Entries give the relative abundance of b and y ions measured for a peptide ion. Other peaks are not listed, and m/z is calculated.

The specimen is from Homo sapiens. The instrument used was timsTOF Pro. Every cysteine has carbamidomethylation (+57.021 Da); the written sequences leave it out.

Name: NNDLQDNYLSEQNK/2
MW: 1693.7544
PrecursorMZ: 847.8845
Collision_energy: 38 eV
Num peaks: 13
229.09 100 b2
344.12 62 b3
389.21 35 y3
457.20 53 b4
585.26 44 b5
605.29 82 y5
700.29 42 b6
718.37 30 y6
814.33 35 b7
881.44 50 y7
995.48 40 y8
1110.51 43 y9
1238.56 31 y10

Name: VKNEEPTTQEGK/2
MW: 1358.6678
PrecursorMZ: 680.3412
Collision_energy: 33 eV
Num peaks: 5
461.24 100 y4
562.28 55 y5
600.30 64 b5
760.38 38 y7
1132.51 43 y10

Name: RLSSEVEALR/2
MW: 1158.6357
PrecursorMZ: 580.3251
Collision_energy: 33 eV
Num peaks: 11
359.24 48 y3
488.28 48 y4
573.30 66 b5
587.35 64 y5
672.37 100 b6
801.41 41 b7
803.43 55 y7
872.45 42 b8
890.46 16 y8
985.53 58 b9
1003.54 33 y9

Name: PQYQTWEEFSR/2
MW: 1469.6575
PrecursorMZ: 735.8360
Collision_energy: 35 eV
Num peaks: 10
226.12 100 b2
389.18 47 b3
409.22 58 y3
538.26 46 y4
667.30 81 y5
804.37 81 b6
853.38 42 y6
954.43 99 y7
1082.49 25 y8
1245.55 45 y9

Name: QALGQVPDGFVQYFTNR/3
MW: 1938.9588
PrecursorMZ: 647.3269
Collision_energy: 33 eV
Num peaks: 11
289.16 62 y2
313.19 34 b3
498.27 56 b5
597.34 18 b6
700.34 100 y5
785.89 67 y13++
828.40 56 y6
866.44 29 b9
927.47 33 y7
1131.56 29 y9
1343.64 30 y11